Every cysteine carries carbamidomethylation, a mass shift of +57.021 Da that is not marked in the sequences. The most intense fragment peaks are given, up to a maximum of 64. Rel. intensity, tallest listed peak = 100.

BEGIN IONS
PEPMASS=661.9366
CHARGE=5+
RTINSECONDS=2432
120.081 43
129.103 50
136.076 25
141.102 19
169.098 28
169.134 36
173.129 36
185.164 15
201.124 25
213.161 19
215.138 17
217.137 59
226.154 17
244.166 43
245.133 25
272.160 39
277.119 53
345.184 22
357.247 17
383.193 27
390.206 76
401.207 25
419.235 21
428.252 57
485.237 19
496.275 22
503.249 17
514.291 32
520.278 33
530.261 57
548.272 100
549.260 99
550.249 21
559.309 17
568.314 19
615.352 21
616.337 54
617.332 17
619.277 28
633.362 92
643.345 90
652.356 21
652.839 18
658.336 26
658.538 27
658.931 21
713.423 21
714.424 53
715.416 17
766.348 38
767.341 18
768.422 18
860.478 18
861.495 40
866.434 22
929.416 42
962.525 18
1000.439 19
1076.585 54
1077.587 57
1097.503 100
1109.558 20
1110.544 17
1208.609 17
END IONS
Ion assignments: 390.21 = y3 +SQR; 619.28 = y5 +ND; 766.35 = y6 +F; 929.42 = y7 +Y; 1000.44 = y8 +A; 1097.50 = y9 +P; 549.26 = y9++; 1076.59 = y19-H2O++; 658.34 = precursor-H2O^5; 658.54 = precursor-NH3^5; 120.08 = imm F; 136.08 = imm Y
Interpretation: [Acetyl]-MKETAEAYLGQPVKHAVITVPAYFNDSQR (0.60)
Observed mass: 3304.647 Da

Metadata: The sample analysed here came from Homo sapiens. The peptides result from digestion with trypsin. Peptide fragmentation: HCD.